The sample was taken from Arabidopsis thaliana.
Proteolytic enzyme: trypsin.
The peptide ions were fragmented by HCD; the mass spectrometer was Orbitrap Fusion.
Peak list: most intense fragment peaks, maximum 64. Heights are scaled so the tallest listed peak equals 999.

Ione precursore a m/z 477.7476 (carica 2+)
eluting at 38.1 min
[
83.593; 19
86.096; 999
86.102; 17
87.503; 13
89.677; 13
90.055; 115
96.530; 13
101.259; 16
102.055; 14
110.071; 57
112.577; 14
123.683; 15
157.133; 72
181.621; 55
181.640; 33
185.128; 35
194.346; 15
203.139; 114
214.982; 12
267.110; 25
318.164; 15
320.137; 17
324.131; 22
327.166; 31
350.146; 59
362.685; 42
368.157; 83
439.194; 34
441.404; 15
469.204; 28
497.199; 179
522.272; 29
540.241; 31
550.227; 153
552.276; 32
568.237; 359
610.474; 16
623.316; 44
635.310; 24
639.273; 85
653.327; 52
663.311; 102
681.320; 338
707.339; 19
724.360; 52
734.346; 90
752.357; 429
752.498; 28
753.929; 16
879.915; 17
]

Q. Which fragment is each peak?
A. 90.055 = y1, 203.139 = y2, 368.157 = b3, 497.199 = b4, 568.237 = b5, 681.320 = b6, 752.357 = b7, 185.128 = y2-18, 350.146 = b3-18, 550.227 = b5-18, 663.311 = b6-18, 734.346 = b7-18, 102.055 = a1, 469.204 = a4, 540.241 = a5, 653.327 = a6, 724.360 = a7, 267.110 = HE internal, 439.194 = THEA internal, 86.096 = imm(L/I), 110.071 = imm(H)

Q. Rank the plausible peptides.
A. ETHEAIAIA
Reliability: 99%
Also possible: nothing close